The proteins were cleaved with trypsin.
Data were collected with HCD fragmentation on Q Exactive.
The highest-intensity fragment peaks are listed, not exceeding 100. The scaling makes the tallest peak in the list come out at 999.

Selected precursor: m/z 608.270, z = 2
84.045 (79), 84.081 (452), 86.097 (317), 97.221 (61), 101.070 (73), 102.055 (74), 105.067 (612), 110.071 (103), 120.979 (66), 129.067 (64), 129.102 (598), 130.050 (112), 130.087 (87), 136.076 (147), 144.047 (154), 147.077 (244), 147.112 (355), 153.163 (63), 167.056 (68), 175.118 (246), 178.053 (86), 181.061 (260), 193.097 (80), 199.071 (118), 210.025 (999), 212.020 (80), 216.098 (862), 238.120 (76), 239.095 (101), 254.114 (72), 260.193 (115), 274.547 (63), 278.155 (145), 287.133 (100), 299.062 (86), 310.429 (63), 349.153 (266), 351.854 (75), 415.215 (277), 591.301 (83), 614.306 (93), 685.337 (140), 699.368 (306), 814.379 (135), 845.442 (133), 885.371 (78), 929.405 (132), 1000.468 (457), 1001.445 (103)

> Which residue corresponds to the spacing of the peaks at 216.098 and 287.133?
The spacing of 71.035 matches alanine (A), whose residue mass is 71.037.

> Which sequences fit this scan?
{"SQADEAAQHMK": "90%"}

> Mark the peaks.
216.098	b2
129.102	y1-18
1000.468	y9
84.081	Imm-K-17
147.112	y1
415.215	y3
278.155	y2
685.337	y6
814.379	y7
929.405	y8
199.071	b2-17
110.071	Imm-H
287.133	b3
614.306	y5
130.087	y1-17
84.045	Imm-E-18
102.055	Imm-E
101.070	Imm-Q

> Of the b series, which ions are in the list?
b2 and b3.

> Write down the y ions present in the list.
y1, y2, y3, y5, y6, y7, y8 and y9.

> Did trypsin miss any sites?
It has none.

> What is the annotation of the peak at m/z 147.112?
The peak at m/z 147.112 comes from y1, that is, the last residue (K), charge 1+.